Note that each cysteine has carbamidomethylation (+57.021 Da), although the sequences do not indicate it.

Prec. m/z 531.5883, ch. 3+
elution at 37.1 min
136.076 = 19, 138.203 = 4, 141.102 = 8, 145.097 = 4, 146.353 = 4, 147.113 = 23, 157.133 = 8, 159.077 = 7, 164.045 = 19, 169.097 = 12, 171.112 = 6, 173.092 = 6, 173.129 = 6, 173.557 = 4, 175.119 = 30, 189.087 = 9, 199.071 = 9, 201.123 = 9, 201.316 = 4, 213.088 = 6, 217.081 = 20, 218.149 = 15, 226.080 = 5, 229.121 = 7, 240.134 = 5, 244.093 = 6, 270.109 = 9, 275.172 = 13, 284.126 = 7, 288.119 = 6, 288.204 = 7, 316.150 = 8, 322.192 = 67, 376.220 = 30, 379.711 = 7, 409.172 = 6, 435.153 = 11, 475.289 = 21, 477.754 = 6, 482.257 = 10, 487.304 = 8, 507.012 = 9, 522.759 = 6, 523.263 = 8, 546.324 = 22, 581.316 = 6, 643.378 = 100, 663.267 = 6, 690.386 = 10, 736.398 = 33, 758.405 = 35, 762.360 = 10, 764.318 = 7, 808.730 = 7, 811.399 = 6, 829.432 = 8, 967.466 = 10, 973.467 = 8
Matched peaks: 147.11 is y1 +K, 218.15 is y2 +A, 275.17 is y3 +G, 376.22 is y4 +T, 475.29 is y5 +V, 546.32 is y6 +A, 643.38 is y7 +P, 322.19 is y7^2+, 758.41 is y8 +D, 379.71 is y8^2+, 829.43 is y9 +A, 523.26 is y11^2+ +DT, 435.15 is b4, 663.27 is b6 +LD, 764.32 is b7 +T, 201.12 is y2-17, 141.10 is int(PA-28), 145.10 is int(TA-28), 159.08 is int(TG), 169.10 is int(PA), 171.11 is int(AV), 173.09 is int(TA), 189.09 is int(SE-28), 199.07 is int(SE-18), 213.09 is int(DP), 217.08 is int(SE), 229.12 is int(LD), 270.11 is int(DTA-18), 284.13 is int(ADP), 288.12 is int(DTA), 316.15 is int(SLD)
Candidate sequences:
1. MSESLDTADPAVTGAK | 99%
Formula: C65H109N17O27S
Theoretical neutral mass: 1591.7400 Da
Precursor error: +2.0 ppm
Intensity explained: 66%
Bonds covered: 12 of 15
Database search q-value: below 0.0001
Neutral mass: 1591.743 Da
Residues whose order the peaks leave open: M1-S4

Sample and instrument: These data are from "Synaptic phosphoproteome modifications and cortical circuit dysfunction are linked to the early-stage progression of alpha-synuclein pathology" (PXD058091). Derived from Mus musculus. Recorded for this sample: strain: C57; material: sensorimotor cortex homogenate; treatment: alpha-synuclein preformed fibrils; time: 3 months post-injection; extract: phosphopeptide enrichment (PolyMAC). The protease here was trypsin. The peptide ions were fragmented by HCD; the mass spectrometer was Orbitrap Fusion Lumos.